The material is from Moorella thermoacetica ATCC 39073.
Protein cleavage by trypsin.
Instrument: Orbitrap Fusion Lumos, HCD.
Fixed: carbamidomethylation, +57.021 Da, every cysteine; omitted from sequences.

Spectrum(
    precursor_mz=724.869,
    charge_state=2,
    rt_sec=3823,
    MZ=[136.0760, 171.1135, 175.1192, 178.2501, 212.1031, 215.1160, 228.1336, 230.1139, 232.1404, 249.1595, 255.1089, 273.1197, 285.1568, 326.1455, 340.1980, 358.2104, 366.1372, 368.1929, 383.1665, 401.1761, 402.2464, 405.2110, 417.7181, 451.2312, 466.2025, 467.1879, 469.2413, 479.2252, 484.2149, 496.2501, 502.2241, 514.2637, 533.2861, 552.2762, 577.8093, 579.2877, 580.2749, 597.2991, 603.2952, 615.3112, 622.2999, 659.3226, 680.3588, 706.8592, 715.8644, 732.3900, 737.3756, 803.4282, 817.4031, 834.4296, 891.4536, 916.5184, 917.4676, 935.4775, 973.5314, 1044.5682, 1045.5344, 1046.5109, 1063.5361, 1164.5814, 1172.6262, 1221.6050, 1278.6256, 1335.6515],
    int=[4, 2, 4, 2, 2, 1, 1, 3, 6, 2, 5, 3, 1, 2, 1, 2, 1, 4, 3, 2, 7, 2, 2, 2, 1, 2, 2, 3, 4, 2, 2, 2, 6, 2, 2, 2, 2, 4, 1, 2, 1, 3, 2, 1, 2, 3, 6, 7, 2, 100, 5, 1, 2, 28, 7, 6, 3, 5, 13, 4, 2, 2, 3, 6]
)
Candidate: IGGGTQTPGFMGIGR
Estimated probability: 0.99
Runners-up: n/a
PTMs: none; Elemental formula: C62H101N19O19S; Calculated monoisotopic mass: 1447.7242 Da; Share of listed intensity explained: 74%; Backbone bonds with an ion: 13 of 14; From protein: Carbon monoxide dehydrogenase/acetyl-CoA synthase subunit alpha (P27988); Protein positions: 635-649; Taxon: Moorella thermoacetica; Neutral mass: 1447.723 Da; Termini: one end was not made by the enzyme; Order not shown by the fragments: G12-I13
Annotation: 834.4296 is y8 | 935.4775 is y9 | 1063.5361 is y10 | 402.2464 is y4 | 533.2861 is y5 | 1335.6515 is y14 | 737.3756 is y7 | 232.1404 is y2 | 1046.5109 is y10-NH3 | 597.2991 is b7-H2O | 368.1929 is b5-H2O | 1164.5814 is y11 | 175.1192 is y1 | 273.1197 is int. GGGT | 230.1139 is int. TQ | 1278.6256 is y13 | 659.3226 is y14-H2O^2 | 1045.5344 is y10-H2O | 817.4031 is y8-NH3 | 680.3588 is y6 | 514.2637 is b6 | 615.3112 is b7 | 417.7181 is y8^2 | 212.1031 is int. TQ-H2O | 715.8644 is prec-H2O^2 | 496.2501 is b6-H2O | 171.1135 is b2 | 1221.6050 is y12 | 917.4676 is y9-H2O | 285.1568 is b4 | 228.1336 is b3 | 215.1160 is y2-NH3 | 603.2952 is int. PGFMGI